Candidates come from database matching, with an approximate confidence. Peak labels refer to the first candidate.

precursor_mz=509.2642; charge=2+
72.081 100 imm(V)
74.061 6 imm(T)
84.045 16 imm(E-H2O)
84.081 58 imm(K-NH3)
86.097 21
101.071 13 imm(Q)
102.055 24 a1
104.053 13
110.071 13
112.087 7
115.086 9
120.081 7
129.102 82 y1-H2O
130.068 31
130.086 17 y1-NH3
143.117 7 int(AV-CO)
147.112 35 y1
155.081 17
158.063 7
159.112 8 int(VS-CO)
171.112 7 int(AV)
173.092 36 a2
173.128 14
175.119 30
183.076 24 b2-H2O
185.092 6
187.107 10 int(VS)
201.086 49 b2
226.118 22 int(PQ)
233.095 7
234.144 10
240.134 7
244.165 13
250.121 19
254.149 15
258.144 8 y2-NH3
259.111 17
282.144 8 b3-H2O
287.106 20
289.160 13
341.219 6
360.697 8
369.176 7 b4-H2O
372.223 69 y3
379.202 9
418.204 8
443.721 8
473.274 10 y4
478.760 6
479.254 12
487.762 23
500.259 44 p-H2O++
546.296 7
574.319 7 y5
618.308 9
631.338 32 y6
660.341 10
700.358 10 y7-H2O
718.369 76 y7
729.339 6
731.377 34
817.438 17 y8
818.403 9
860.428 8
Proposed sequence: EAVSGTTPQK (almost certain, 99%)
Modifications: none; Monoisotopic mass: 1016.5138 Da; Precursor mass error: +0.0 ppm; Matched intensity: 64%; Bond coverage: 7 of 9; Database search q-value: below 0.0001; Precursor neutral mass: 1016.514 Da

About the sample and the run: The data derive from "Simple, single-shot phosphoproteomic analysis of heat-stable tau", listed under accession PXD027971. Species listed for the study: Macaca mulatta and Rattus norvegicus. Recorded for this sample: material: dorsolateral prefrontal cortex; time: 25.3 years of age; age group: aged; extract: heat-stable fraction, total lysate (unenriched). The peptides come from proteins digested with trypsin. Spectra were acquired on Q Exactive.